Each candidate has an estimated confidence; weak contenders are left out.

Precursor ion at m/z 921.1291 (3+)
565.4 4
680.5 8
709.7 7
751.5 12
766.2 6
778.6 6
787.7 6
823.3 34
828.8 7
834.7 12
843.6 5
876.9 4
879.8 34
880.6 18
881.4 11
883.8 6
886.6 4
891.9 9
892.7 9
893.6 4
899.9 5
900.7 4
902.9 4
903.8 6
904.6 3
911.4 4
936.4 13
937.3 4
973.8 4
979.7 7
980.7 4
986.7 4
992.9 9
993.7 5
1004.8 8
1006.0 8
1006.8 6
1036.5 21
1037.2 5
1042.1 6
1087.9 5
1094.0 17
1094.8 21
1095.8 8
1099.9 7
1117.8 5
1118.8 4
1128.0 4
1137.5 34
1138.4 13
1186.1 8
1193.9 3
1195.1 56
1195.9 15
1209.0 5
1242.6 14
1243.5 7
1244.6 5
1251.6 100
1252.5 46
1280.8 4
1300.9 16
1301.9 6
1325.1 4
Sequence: LFLDSDSLLLNLHSVDVEADAM[Oxidation]ATR
Certainty: 99%
Mods: oxidation on M22; Precursor error: +0.5 ppm; Share of listed intensity explained: 41%; Cleavages seen: 16 of 24; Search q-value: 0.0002; Observed mass: 2760.365 Da; Order not fixed by the main ion series: L1-D4, V17-E18, A21-R25
Ion assignments:
* 565.4 = y5
* 680.5 = y6
* 709.7 = y13^2
* 751.5 = y7
* 766.2 = y14^2
* 778.6 = b7
* 823.3 = y15^2
* 834.7 = b15^2 or y23^3
* 879.8 = y16^2
* 891.9 = b8 or b16^2
* 936.4 = y17^2
* 979.7 = y9
* 980.7 = y9 isotope
* 986.7 = b9-18
* 992.9 = y18^2
* 1004.8 = b9
* 1006.0 = b18^2
* 1036.5 = y19^2
* 1094.0 = y20^2
* 1094.8 = y10
* 1095.8 = y10 isotope
* 1117.8 = b10
* 1118.8 = b10 isotope
* 1137.5 = y21^2
* 1193.9 = y11
* 1280.8 = y12

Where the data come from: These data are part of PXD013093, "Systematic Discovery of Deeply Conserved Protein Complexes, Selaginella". Taxon: Selaginella moellendorffii. Recorded for this sample: run type: fraction series; material: green tissue; extract: native protein extract, size exclusion chromatography; fraction: SEC fraction 06. The peptides result from digestion with trypsin. The mass spectrometer used for acquisition was Orbitrap Fusion Lumos. Fragments were measured at unit resolution, so match them within 0.5 m/z.